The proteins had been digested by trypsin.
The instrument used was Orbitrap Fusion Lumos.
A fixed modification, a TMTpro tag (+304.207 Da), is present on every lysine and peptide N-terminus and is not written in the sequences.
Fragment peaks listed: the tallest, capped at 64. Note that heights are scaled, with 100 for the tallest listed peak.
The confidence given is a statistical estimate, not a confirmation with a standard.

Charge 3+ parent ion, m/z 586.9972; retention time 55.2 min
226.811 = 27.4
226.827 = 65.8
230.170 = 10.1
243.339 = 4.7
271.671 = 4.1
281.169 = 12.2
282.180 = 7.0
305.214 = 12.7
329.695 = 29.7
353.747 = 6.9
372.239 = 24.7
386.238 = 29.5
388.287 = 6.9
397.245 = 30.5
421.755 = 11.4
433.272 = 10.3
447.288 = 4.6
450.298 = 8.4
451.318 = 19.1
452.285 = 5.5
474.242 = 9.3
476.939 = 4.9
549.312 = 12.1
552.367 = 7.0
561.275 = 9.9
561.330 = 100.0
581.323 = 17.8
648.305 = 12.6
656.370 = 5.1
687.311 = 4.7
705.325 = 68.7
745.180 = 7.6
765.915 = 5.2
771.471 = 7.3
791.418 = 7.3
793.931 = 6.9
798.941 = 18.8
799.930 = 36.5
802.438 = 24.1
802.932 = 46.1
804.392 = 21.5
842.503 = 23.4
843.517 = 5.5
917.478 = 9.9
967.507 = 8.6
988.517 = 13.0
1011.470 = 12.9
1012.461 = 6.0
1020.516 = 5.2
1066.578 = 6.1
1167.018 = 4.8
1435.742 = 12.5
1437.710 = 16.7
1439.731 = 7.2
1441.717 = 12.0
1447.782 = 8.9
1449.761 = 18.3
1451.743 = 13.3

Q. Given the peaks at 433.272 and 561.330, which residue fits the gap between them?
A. The gap is 128.058, which matches glutamine (Q), residue mass 128.059.

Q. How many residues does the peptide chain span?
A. 16 residues in total.

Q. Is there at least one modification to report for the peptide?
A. Nope.

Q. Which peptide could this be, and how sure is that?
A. AGQPIALVGSSGGQGR 99%

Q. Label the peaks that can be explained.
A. internal PIA = 282.180; tag ion = 305.214; b2 = 433.272; y5 = 474.242; y6 = 561.275; b3 = 561.330; precursor-17^3+ = 581.323; y7 = 648.305; y8-18 = 687.311; y8 = 705.325; b5 = 771.471; y9 = 804.392; b6 = 842.503; y10 = 917.478; y11 = 988.517

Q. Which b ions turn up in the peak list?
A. b2, b3, b5 and b6.

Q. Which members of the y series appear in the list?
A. y5, y6, y7, y8, y9, y10 and y11.

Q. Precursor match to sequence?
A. The m/z should be 586.9976 in theory, so the error is -0.6 ppm.